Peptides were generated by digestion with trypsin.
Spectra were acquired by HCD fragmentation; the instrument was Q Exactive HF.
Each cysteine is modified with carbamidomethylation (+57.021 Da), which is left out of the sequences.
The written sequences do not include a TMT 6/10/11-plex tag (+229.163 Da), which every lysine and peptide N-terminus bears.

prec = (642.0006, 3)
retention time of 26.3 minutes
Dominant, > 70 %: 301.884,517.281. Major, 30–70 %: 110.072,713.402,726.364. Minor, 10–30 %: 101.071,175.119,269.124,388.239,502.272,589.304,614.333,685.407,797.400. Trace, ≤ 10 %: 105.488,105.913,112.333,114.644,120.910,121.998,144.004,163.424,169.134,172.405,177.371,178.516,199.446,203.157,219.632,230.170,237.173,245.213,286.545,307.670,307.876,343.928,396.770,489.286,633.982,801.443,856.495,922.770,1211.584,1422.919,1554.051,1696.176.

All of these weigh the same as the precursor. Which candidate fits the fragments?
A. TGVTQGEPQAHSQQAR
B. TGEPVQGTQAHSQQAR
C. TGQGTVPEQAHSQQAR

B fits best. b and y ions with a match: 6 for A, 10 for B and 6 for C.

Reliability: 99%
Peak labels: 175.119 [y1] | 502.272 [y4] | 589.304 [y5] | 726.364 [y6] | 797.400 [y7] | 1211.584 [y11] | 388.239 [b2] | 517.281 [b3] | 614.333 [b4] | 713.402 [b5] | 489.286 [a3] | 685.407 [a5] | 101.071 [imm Q] | 110.072 [imm H] | 230.170 [tag ion]